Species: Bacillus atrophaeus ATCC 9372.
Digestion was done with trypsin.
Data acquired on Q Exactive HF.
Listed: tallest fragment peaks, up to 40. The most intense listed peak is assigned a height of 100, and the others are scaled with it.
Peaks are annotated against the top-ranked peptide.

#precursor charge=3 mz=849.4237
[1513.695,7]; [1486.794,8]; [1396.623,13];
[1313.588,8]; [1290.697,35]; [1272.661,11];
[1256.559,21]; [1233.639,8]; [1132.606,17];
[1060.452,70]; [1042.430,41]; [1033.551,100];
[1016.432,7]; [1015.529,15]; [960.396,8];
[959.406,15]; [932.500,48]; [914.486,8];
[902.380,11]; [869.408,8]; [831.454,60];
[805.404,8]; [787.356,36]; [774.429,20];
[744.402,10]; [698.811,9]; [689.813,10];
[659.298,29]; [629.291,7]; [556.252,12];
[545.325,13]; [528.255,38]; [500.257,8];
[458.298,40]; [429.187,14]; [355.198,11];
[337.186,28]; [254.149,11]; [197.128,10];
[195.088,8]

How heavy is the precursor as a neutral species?
2545.249 Da, calculated as (m/z − 1.00728) × 3.

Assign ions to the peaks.
y4+ 458.30; y5+ +S 545.33; y7+ +TQ 774.43; y8+ +G 831.45; y9+ +T 932.50; y10+ +T 1033.55; y11+ +V 1132.61; y13+ +GT 1290.70; y15+ +PV 1486.79; b2+ +HG 195.09; b4+ +YA 429.19; b5+ +V 528.26; b6+ +M 659.30; b7+ +Q 787.36; b8+ +N(+0.98) 902.38; b9+ +G 959.41; b10+ +T 1060.45; b12+ +PV 1256.56; b13+ +G 1313.59; b15+ +TV 1513.70; y9-H2O+ 914.49; y10-H2O+ 1015.53; y13-H2O+ 1272.66; b10-H2O+ 1042.43; b14-H2O+ 1396.62; b14-H2O++ 698.81; a5+ 500.26; int. PV 197.13; int. PVG 254.15; int. GTPV 355.20

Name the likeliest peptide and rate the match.
HGYAVMQN(+0.98)GTPVGTVTTGTQSPTLK [98%]

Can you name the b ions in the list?
b2, b4, b5, b6, b7, b8, b9, b10, b12, b13 and b15.

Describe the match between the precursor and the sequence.
The calculated m/z equals 849.4234; accordingly, the error equals +0.4 ppm.